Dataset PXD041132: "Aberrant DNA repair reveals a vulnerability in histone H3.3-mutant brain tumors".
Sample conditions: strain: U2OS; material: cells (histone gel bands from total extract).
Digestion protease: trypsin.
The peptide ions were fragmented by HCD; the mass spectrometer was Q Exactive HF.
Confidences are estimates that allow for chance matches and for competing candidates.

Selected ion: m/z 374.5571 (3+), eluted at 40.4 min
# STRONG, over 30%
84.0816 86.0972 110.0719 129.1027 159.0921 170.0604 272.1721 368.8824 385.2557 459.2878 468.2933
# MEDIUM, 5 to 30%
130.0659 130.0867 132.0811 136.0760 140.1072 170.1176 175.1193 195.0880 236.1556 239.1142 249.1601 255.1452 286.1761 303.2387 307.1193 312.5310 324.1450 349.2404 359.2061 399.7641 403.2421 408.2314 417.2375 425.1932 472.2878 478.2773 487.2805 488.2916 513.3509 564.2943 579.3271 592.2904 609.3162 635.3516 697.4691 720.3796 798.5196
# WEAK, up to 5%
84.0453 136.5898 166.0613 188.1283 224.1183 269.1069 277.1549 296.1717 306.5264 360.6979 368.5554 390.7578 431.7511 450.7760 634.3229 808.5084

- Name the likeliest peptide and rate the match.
  WHTK[Propionyl]KLPR, probability 0.90

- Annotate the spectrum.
  84.08	imm K-17
86.10	imm L/I
110.07	imm H
136.59	y2(2+)
159.09	imm W
175.12	y1
239.11	internal-HT
255.15	y2-17
272.17	y2
286.18	internal-TK[Propionyl]
312.53	y7(3+)
324.15	b2
349.24	y5(2+)
360.70	b5-17(2+)
368.56	precursor-18(3+)
368.88	precursor-17(3+)
385.26	y3
390.76	y6-18(2+)
399.76	y6(2+)
417.24	b6-17(2+)
425.19	b3
459.29	y7-18(2+)
468.29	y7(2+)
513.35	y4
592.29	b4-17
609.32	b4
697.47	y5
720.38	b5-17
798.52	y6